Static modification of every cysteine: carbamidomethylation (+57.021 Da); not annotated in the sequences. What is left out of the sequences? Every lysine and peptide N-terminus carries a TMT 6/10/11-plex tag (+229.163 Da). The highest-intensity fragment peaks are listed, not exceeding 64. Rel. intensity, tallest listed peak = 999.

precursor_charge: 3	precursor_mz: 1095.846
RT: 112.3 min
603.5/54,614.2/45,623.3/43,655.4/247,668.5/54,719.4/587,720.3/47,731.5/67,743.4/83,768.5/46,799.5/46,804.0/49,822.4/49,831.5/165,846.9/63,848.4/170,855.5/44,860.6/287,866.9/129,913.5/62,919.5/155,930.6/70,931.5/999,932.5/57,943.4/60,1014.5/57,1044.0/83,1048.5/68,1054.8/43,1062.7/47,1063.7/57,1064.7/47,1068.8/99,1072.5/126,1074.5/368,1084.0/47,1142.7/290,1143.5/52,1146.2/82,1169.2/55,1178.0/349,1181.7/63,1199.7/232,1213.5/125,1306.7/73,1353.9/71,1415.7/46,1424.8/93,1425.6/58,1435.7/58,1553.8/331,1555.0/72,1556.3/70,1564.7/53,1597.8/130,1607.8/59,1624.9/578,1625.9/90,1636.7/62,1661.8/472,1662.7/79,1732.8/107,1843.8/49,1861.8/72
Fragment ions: 603.5 [b3], 719.4 [y5], 720.3 [y5 13C], 731.5 [b4], 768.5 [b13-H2O++], 822.4 [y13-H2O++], 831.5 [y13++], 848.4 [y6], 860.6 [b5], 866.9 [y14++], 913.5 [b6-H2O], 919.5 [y7], 931.5 [b6 or y15++], 1044.0 [y18++], 1048.5 [y8], 1072.5 [y19++], 1142.7 [b8], 1143.5 [b8 13C], 1169.2 [y21-H2O++], 1178.0 [y21++], 1181.7 [b9-H2O], 1199.7 [b9], 1213.5 [y22++], 1306.7 [y10], 1353.9 [b11], 1415.7 [y25++], 1424.8 [b12], 1435.7 [y11], 1553.8 [b13], 1555.0 [b13 13C], 1556.3 [b26++], 1564.7 [y12], 1607.8 [b14-NH3], 1624.9 [b14], 1625.9 [b14 13C], 1661.8 [y13], 1662.7 [y13 13C], 1732.8 [y14], 1843.8 [y15-H2O], 1861.8 [y15]
ID: ILFQEAPNGPGAEAPEEEEEAEPYM[Oxidation]HR - secure
Mods: oxidation on M25; Theoretical neutral mass: 3284.5135 Da; Share of listed intensity explained: 77%; From protein: Serine/threonine-protein kinase TAO2 (TAOK2, Q9UL54); Species: Homo sapiens; Measured neutral mass: 3284.516 Da

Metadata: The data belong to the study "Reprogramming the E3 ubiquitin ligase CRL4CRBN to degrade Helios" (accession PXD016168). Organism(s): Homo sapiens. Sample conditions: run type: fraction series; strain: Jurkat; material: cells; health: T-cell acute lymphoblastic leukemia cell line; time: 4 hours; tmt channels: vehicle (DMSO) x3, ALV1 1 µM, ALV2 1 µM; fraction: 24. enzyme=trypsin. Instrument: Orbitrap Fusion Lumos (fragmentation by CID). Expect fragment mass errors of up to 0.5 m/z.